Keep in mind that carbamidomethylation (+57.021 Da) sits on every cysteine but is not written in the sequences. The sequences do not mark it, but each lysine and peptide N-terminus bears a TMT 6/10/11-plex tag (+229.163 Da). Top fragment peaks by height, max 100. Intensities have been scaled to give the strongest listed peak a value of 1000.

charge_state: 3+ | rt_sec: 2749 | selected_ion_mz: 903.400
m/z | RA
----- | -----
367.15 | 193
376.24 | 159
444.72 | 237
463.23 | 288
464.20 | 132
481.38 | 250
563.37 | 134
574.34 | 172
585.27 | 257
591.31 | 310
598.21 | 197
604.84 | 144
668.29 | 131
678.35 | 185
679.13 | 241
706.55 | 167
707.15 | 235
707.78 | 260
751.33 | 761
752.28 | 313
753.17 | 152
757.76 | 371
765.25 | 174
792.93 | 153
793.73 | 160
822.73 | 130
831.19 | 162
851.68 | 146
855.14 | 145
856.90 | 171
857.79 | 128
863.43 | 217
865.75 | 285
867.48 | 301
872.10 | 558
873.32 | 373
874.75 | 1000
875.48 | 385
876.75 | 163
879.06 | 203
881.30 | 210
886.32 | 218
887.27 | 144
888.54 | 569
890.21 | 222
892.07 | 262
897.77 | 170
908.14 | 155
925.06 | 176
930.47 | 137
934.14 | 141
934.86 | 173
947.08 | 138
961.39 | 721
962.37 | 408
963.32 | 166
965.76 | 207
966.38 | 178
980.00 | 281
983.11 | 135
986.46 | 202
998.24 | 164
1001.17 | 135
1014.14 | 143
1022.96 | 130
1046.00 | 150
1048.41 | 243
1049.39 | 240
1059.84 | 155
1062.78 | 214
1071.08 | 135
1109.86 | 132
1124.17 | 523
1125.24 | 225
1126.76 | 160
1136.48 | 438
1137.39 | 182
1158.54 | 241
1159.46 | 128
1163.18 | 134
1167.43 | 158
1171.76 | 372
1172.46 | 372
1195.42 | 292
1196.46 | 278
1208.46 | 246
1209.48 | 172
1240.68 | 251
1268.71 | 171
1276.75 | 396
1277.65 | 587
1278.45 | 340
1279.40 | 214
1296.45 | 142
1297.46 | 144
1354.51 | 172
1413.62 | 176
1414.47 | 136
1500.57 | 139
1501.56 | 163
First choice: HAFCTDYATGFCCHCQSK (99%)
Molecular formula: C109[13C]8H172N30[15N]2O34S4; Theoretical neutral mass: 2707.1806 Da; Cleavages seen: 14 of 17; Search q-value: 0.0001; Source protein: Nidogen-2 (NID2, Q14112); Location: 498-515
Labelled peaks: {"376.24": "y1", "463.23": "y2", "591.31": "y3", "751.33": "y4", "888.54": "y5", "444.72": "y5++", "1048.41": "y6", "1208.46": "y7", "604.84": "y7++", "678.35": "y8++", "792.93": "y11++", "874.75": "y12++", "1171.76": "y17++", "367.15": "b1", "585.27": "b3", "961.39": "b6", "481.38": "b6++", "1195.42": "b8", "598.21": "b8++", "1296.45": "b9", "1500.57": "b11", "1059.84": "b15++", "757.76": "y10++ or y16+++", "1167.43": "a8 or b17++", "752.28": "y4 isotope", "962.37": "b6 isotope", "1209.48": "y7 isotope", "1297.46": "b9 isotope"}

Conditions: Material from Homo sapiens was analysed. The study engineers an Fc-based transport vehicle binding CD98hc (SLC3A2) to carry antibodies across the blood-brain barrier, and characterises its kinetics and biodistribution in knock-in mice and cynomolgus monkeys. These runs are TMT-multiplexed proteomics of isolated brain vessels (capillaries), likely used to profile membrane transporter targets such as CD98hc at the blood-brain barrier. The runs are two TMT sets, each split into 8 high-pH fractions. Protease used: trypsin. MS instrument: Orbitrap Fusion | fragmentation: CID. Low-resolution MS/MS; allow 0.5 m/z on fragment masses.